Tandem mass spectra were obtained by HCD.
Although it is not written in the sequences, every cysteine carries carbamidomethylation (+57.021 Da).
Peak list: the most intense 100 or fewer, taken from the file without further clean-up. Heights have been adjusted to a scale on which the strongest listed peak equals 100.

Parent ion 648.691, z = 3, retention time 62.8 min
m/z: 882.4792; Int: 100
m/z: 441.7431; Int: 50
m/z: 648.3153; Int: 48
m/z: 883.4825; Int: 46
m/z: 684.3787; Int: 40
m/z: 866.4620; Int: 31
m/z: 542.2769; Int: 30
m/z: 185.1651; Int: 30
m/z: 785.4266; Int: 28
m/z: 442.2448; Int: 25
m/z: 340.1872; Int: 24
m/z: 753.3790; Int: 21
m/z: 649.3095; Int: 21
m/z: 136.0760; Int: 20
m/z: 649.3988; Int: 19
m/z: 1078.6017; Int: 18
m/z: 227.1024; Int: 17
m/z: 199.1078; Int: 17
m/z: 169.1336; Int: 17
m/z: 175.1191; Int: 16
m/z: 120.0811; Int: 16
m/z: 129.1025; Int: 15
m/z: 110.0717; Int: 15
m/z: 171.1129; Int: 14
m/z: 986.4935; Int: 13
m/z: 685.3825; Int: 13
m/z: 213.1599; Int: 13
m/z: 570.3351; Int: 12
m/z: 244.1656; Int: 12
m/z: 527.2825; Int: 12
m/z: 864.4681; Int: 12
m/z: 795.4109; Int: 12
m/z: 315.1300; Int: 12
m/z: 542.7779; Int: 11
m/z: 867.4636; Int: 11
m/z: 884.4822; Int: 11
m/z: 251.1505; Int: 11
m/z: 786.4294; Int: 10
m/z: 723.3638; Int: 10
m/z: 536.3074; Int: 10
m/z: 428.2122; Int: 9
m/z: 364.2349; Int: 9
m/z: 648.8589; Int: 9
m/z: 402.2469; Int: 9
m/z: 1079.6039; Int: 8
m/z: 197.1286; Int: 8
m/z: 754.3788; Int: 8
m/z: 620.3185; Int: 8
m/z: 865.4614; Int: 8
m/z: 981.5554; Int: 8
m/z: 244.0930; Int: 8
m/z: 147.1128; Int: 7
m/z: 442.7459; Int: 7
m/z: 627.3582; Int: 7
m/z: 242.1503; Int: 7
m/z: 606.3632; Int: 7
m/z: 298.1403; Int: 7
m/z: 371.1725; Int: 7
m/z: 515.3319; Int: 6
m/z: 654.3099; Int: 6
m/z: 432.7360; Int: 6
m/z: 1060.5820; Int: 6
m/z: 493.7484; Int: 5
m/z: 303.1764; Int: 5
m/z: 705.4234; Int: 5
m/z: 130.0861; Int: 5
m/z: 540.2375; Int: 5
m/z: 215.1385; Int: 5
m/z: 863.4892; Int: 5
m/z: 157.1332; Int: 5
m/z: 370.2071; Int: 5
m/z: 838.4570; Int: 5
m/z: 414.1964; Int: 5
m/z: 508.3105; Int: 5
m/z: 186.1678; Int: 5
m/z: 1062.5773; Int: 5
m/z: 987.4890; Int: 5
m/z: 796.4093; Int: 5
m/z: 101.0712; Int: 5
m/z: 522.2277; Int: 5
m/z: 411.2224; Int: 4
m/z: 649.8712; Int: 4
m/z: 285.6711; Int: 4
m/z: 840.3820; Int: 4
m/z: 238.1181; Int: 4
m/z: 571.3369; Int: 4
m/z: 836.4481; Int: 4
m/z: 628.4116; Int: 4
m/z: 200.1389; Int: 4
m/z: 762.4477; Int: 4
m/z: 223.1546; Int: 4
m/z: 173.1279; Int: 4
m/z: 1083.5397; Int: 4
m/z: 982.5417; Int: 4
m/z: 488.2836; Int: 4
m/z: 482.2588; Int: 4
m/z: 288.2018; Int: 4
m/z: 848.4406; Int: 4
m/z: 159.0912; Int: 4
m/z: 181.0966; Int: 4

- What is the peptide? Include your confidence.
  IVN(deam)GAAPELPVPTGGPAVGAR 0.99

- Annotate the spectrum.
  169.1336 -> internal-PV-CO | 171.1129 -> internal-AV | 175.1191 -> y(1) | 181.0966 -> internal-PT-H2O | 185.1651 -> a(2) | 186.1678 -> a(2) 13C | 197.1286 -> internal-PV | 199.1078 -> internal-PT | 213.1599 -> b(2) | 227.1024 -> internal-PE | 244.0930 -> internal-N(deam)GA | 285.6711 -> y(6)²⁺ | 298.1403 -> internal-APE | 303.1764 -> y(3) | 315.1300 -> internal-N(deam)GAA | 340.1872 -> internal-PEL | 402.2469 -> y(4) | 411.2224 -> internal-APEL | 432.7360 -> y(10)-H2O²⁺ | 441.7431 -> y(10)²⁺ | 442.2448 -> y(10)²⁺ 13C | 442.7459 -> y(10)²⁺ 13C2 | 527.2825 -> b(6) | 536.3074 -> internal-PELPV | 570.3351 -> y(6) | 571.3369 -> y(6) 13C | 627.3582 -> y(7) | 684.3787 -> y(8) | 685.3825 -> y(8) 13C | 753.3790 -> b(8) | 754.3788 -> b(8) 13C | 785.4266 -> y(9) | 786.4294 -> y(9) 13C | 864.4681 -> y(10)-H2O | 866.4620 -> b(9) | 867.4636 -> b(9) 13C | 882.4792 -> y(10) | 883.4825 -> y(10) 13C | 884.4822 -> y(10) 13C2 | 981.5554 -> y(11) | 1060.5820 -> y(12)-H2O | 1062.5773 -> b(11) | 1078.6017 -> y(12) | 1079.6039 -> y(12) 13C

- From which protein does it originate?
  V-type proton ATPase subunit B, brain isoform (ATP6V1B2, P21281), residues 9 to 29.

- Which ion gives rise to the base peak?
  m/z 882.4792 is due to y(10), that is, the last 10 residues (PTGGPAVGAR), charge 1+.